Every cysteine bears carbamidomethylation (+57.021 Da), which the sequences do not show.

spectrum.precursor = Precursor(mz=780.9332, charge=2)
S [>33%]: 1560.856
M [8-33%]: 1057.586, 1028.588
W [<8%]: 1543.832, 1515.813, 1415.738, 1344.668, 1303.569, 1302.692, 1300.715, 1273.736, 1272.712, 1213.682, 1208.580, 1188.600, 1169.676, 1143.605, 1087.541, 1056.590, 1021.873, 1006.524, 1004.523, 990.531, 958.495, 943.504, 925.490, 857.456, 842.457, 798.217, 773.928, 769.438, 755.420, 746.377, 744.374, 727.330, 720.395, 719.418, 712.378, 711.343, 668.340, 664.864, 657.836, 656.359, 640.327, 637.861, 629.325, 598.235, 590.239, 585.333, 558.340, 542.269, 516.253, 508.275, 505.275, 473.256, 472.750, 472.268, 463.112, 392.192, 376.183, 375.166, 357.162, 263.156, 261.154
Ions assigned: y2 +NK 261.15 | y3 +M 392.19 | y4 +L 505.28 | y6 +TL 719.42 | y9 +PGM 1004.52 | y11 +IR 1273.74 | b8 842.46 | b9 +T 943.50 | b10 +L 1056.59 | b11 +L 1169.68 | b11^2+ 585.33 | b12 +M 1300.72 | y3-17 375.17 | y10-17 1143.61 | b9-18 925.49 | a10 1028.59 | a12 1272.71 | precursor 1560.86
Best hit: SVTIRPGMTLLMNK (confidence 99%)
Mods: none
Formula: C67H121N19O19S2
Theoretical neutral mass: 1559.8528 Da
Precursor mass error: -0.6 ppm
Explained intensity: 61%

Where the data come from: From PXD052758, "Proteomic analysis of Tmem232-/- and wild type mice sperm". Sample from Mus musculus. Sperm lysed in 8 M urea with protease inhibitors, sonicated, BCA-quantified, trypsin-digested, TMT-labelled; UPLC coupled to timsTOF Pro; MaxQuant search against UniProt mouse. Recorded for this sample: material: sperm from caudal epididymis; time: 8 weeks old; multiplexed genotypes: Tmem232 knockout and wild type. Proteolysis was carried out with trypsin. These spectra were measured on timsTOF Pro. Fragment peaks have been charge-reduced to 1+ wherever their charge could be determined.